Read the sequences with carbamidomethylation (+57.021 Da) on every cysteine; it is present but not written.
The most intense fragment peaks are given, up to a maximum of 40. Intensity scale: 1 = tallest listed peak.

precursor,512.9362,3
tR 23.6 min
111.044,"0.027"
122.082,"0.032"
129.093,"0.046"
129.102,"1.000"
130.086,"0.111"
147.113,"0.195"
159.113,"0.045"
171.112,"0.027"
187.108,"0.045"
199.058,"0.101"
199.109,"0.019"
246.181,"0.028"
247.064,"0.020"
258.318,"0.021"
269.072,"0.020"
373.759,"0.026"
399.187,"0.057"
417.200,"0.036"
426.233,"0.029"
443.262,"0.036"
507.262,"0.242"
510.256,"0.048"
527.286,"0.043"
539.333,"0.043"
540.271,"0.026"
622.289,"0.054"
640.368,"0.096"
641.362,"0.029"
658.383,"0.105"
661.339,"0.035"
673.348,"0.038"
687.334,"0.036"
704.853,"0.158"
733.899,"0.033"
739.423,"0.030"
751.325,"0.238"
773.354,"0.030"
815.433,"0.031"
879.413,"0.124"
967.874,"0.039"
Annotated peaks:
ion	m/z
y1 +K	147.113
y2 +V	246.181
y4 +M(+15.99)N	507.262
y5 +D	622.289
y6 +E	751.325
y7 +K	879.413
y11++	661.339
y12++ +S	704.853
b6	658.383
y1-H2O	129.102
y1-NH3	130.086
y4-CH4SO	443.262
b2-NH3	199.109
b4-H2O	426.233
b5-H2O	527.286
b6-H2O	640.368
b6-NH3	641.362
b12-NH3++	687.334
internal-SV-CO	159.113
internal-SV	187.108
internal-SVET	417.200
Match: KSVETIKEDM(+15.99)NVK
Assignment confidence: high, 99%
PTMs: oxidation on M10
Elemental formula: C64H113N17O24S
Calculated mass: 1535.7865 Da
Precursor mass error: +0.2 ppm
Intensity explained: 80%
Bond coverage: 8 of 12
From protein: Interferon gamma (IFNG, P01579)
Residues: 91-103
Species: Homo sapiens
Neutral mass: 1535.787 Da

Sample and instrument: Species of origin: Homo sapiens. Fragmentation used: HCD.